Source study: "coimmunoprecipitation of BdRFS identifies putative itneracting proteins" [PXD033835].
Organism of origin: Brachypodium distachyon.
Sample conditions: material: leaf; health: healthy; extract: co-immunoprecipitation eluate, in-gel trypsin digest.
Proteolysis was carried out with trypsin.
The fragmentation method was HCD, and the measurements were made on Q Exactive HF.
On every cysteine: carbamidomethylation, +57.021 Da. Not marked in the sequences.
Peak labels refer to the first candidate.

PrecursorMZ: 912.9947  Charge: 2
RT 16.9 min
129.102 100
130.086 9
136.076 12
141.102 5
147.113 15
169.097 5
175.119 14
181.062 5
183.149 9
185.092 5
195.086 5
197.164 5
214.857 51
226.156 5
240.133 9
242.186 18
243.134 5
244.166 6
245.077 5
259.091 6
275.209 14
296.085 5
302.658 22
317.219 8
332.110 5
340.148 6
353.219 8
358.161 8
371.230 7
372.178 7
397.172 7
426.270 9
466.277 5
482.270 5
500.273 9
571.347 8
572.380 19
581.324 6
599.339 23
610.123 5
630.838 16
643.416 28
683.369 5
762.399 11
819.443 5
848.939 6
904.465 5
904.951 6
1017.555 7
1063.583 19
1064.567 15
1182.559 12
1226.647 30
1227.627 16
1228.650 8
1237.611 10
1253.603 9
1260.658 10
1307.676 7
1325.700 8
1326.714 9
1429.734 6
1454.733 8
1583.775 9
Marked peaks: {"147.11": "y1 +K", "275.21": "y2 +K", "572.38": "y5 +PSL", "643.42": "y6 +A", "1063.58": "y10", "1226.65": "y11 +Y", "1325.70": "y12 +V", "1454.73": "y13 +E", "1583.78": "y14 +E", "848.94": "y15²⁺ +L", "242.19": "b2 +KL", "371.23": "b3 +E", "500.27": "b4 +E", "599.34": "b5 +V", "762.40": "b6 +Y", "1182.56": "b10", "1253.60": "b11 +A", "129.10": "y1-H2O", "130.09": "y1-NH3", "1307.68": "y12-H2O", "353.22": "b3-H2O", "482.27": "b4-H2O", "581.32": "b5-H2O", "571.35": "a5", "904.47": "prec-NH3²⁺", "141.10": "int AP-CO", "169.10": "int AP", "185.09": "int PS", "243.13": "int LE", "259.09": "int EE", "340.15": "int EEV-H2O", "358.16": "int EEV", "372.18": "int LEE", "426.27": "int PSLK", "136.08": "imm(Y)", "1326.71": "y12 13C"}
Putative peptide: KLEEVYGTFDAPSLKK
Probability: 0.99
Formula: C84H133N19O26
Calculated mass: 1823.9669 Da
Precursor mass error: +4.3 ppm
Cleavages seen: 10 of 15
Source protein: Large ribosomal subunit protein uL4 C-terminal domain-containing protein (LOC100835137, I1H339)
Residues: 263-278
Species: Brachypodium distachyon
Order taken from the database: G7-D10, P12-L14